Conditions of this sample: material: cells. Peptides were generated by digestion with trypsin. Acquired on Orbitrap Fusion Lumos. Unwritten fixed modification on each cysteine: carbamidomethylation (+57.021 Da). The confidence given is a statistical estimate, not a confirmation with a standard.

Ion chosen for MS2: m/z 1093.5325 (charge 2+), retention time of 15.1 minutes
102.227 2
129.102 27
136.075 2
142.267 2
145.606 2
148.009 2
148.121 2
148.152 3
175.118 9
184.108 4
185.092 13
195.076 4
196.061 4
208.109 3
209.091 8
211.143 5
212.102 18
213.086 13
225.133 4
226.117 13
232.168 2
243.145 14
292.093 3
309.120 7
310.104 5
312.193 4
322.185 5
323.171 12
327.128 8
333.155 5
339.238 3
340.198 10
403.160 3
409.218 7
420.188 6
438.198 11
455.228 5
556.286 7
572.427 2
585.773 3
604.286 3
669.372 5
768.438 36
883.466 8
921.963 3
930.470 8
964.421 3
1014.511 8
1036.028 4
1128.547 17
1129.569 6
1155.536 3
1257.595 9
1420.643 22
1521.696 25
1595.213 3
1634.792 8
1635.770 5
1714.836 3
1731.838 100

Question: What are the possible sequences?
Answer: DPNKPLTYENMDVLFSFR
How sure: 99%

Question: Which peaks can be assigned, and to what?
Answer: y1 (175.118) | y2 (322.185) | y3 (409.218) | y4 (556.286) | y5 (669.372) | y6 (768.438) | y7 (883.466) | y8 (1014.511) | y9 (1128.547) | y10 (1257.595) | y11 (1420.643) | y12 (1521.696) | y13 (1634.792) | y14 (1731.838) | y15^2 (930.470) | y17^2 (1036.028) | b2 (213.086) | b3 (327.128) | b4 (455.228) | y14-17 (1714.836) | y15-17^2 (921.963) | b2-18 (195.076) | b3-18 (309.120) | b3-17 (310.104) | b4-17 (438.198) | b10-17 (1155.536) | a2 (185.092) | internal-PN-28 (184.108) | internal-PL (211.143) | internal-PN (212.102) | internal-NK (243.145) | internal-PLT (312.193) | internal-KPL (339.238) | internal-PNK (340.198) | immonium Y (136.075)

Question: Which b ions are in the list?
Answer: b2, b3 and b4.

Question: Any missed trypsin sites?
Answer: It has none.